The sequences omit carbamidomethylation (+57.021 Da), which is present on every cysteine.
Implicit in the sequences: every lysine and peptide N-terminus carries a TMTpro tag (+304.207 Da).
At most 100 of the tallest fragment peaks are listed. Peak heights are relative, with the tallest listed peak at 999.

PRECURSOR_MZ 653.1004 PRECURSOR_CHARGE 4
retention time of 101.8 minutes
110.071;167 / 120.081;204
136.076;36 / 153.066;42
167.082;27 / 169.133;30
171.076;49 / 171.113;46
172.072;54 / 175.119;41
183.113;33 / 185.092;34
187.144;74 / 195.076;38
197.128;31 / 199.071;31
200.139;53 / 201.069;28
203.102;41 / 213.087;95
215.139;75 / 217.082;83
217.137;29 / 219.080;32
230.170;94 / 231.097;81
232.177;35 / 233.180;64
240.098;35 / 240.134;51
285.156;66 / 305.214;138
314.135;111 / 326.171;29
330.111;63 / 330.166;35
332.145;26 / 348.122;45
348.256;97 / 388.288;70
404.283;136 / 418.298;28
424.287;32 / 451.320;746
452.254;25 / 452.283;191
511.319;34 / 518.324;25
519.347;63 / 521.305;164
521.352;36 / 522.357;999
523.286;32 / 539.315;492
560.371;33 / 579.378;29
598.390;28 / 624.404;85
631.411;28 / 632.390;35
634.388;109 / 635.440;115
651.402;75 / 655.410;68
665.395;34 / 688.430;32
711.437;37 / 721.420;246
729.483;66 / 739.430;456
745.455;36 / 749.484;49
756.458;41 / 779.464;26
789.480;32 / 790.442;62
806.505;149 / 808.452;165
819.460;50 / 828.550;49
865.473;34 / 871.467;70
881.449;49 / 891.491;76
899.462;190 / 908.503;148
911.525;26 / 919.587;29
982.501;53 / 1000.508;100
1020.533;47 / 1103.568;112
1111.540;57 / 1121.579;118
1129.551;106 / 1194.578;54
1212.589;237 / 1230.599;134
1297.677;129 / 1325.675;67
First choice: FSLSCTETLMSELGNIAK
Probability: 99%
Mods: only the fixed ones
Formula: C101[13C]14H191N23[15N]4O36S2
Backbone bonds with an ion: 13 of 17
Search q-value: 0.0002
Source protein: Guanine deaminase (Gda, Q9WTT6)
Protein positions: 214-231
Organism: Rattus norvegicus
Fragment assignments: 451.320 = y1 | 522.357 = y2 | 635.440 = y3 | 749.484 = y4 | 806.505 = y5 | 919.587 = y6 | 452.283 = b1 | 539.315 = b2 | 739.430 = b4 | 899.462 = b5 | 1000.508 = b6 | 1129.551 = b7 | 1230.599 = b8 | 789.480 = y5-NH3 | 521.305 = b2-H2O | 634.388 = b3-H2O | 721.420 = b4-H2O | 881.449 = b5-H2O | 982.501 = b6-H2O | 1111.540 = b7-H2O | 1212.589 = b8-H2O | 1325.675 = b9-H2O | 424.287 = a1 | 511.319 = a2 | 624.404 = a3 | 711.437 = a4 | 871.467 = a5 | 171.113 = int. LG | 172.072 = int. GN | 187.144 = int. TL-CO | 197.128 = int. TL-H2O | 199.071 = int. SE-H2O | 201.069 = int. MS-H2O | 203.102 = int. TE-CO | 213.087 = int. TE-H2O | 215.139 = int. TL | 217.082 = int. SE | 219.080 = int. MS | 231.097 = int. TE | 285.156 = int. LGN | 314.135 = int. TET-H2O | 330.111 = int. MSE-H2O | 330.166 = int. SEL | 332.145 = int. TET | 348.122 = int. MSE | 120.081 = immonium F | 305.214 = intact tag

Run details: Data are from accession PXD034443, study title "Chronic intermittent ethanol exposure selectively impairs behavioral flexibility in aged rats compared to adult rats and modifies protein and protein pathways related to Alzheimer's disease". The sample was prepared from Rattus norvegicus. Sample details: material: hippocampus; time: aged (70 weeks old at start); tmt mix: ethanol gavage and water gavage rats; fraction: 11. Digest: trypsin. Tandem mass spectra were obtained on Q Exactive HF.